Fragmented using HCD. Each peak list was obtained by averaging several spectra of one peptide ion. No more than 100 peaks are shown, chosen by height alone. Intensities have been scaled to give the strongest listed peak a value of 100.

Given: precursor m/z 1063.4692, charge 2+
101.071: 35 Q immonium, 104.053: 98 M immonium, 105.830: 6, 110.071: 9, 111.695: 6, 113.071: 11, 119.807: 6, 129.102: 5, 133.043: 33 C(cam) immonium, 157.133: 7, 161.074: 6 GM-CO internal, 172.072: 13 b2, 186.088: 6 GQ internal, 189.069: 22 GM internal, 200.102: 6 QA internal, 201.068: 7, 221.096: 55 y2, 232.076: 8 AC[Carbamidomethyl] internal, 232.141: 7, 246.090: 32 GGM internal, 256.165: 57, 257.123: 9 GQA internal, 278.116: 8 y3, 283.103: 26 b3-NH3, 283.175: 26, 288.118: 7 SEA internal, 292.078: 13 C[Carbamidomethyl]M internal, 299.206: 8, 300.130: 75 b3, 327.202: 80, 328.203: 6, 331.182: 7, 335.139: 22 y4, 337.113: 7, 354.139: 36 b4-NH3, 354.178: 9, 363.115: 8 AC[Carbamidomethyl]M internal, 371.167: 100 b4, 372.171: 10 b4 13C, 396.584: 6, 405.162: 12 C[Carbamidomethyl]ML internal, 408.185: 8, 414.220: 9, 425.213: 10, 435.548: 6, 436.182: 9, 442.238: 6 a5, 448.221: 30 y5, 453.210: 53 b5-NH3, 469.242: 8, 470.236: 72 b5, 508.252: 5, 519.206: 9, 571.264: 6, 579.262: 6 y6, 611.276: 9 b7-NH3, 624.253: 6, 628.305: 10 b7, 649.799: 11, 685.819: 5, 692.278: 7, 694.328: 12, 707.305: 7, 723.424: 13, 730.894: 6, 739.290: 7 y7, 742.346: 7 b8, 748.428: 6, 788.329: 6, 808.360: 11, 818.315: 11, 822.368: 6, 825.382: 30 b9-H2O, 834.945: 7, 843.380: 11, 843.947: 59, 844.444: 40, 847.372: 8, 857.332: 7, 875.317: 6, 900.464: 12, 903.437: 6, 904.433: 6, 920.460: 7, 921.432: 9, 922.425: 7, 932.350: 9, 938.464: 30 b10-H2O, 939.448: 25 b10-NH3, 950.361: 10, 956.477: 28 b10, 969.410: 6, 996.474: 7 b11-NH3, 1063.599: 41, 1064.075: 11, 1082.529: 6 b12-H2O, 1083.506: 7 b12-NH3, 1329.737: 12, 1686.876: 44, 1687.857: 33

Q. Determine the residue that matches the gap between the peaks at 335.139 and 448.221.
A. The gap amounts to 113.082; the matching residue is leucine or isoleucine (L/I) at residue mass 113.084.

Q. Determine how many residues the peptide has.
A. Its length is 22 residues.

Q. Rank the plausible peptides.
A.
* NGQAVGTNTIGSSEAC[Carbamidomethyl]MLGGMA	0.99

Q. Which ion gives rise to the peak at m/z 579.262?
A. The ion y6 accounts for m/z 579.262: the last 6 residues (MLGGMA), charge 1+.

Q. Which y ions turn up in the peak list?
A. y2, y3, y4, y5, y6 and y7.

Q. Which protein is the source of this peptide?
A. Glutamate decarboxylase alpha (gadA, P69908), residues 115 to 136 (not unique: other genes encoding it, 1).

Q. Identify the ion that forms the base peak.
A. m/z: 371.167 | Ion: b4 | Description: the first 4 residues (NGQA), charge 1+